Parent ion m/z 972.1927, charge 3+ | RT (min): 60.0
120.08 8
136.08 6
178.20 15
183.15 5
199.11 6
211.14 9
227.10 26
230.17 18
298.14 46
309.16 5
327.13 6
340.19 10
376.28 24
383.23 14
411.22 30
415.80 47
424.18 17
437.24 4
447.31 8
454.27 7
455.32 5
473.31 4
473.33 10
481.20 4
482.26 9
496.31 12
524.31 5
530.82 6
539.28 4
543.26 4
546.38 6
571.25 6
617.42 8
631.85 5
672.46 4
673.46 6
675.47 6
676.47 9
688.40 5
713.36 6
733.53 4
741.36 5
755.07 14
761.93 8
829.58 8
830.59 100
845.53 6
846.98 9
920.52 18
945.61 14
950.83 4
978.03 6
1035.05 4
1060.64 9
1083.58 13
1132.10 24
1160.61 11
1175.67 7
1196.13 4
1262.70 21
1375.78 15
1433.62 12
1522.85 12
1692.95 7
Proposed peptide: IPEALAGPPNDFGLFLSDDDPK(+229.16)K(+229.16) 0.99
Formula: C128[13C]8H210N28[15N]2O40 | Monoisotopic mass: 2913.5530 Da | Mass error: +1.1 ppm | Matched intensity: 80% | Backbone bonds with an ion: 20 of 22 | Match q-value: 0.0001 | Organism: Mus musculus | Precursor neutral mass: 2913.556 Da
Identified fragments: 120.08 [immonium F], 183.15 [a2], 199.11 [PE-CO internal], 211.14 [b2], 227.10 [PE internal], 230.17 [whole tag], 298.14 [PEA internal], 309.16 [PPN internal], 327.13 [PND internal], 340.19 [b3], 376.28 [y1], 383.23 [a4], 411.22 [b4], 415.80 [y3 2+], 424.18 [PPND internal], 455.32 [PK(+229.16) internal], 473.31 [y4 2+], 482.26 [PEALA internal], 496.31 [a5], 524.31 [b5], 530.82 [y5 2+], 539.28 [PEALAG internal], 571.25 [PPNDF internal], 631.85 [y7 2+], 688.40 [y8 2+], 733.53 [y2], 761.93 [y9 2+], 830.59 [y3], 846.98 [y11 2+], 920.52 [y12 2+], 945.61 [y4], 978.03 [y13 2+], 1035.05 [y14 2+], 1060.64 [y5], 1083.58 [y15 2+], 1132.10 [y16 2+], 1160.61 [y17 2+], 1175.67 [y6], 1196.13 [y18 2+], 1262.70 [y7], 1375.78 [y8], 1522.85 [y9], 1692.95 [y11]

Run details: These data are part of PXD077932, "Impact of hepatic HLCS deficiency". The sample comes from Mus musculus. Sample details: run type: fraction series; material: liver; genotype: Hlcs floxed; time: 24 h fasted; tmt mix: eGFP-injected control and iCre-injected Hlcs liver knockout; fraction: 2. Proteins were cut into peptides with trypsin. The mass spectrometer used was Orbitrap Fusion Lumos, with HCD as the fragmentation method.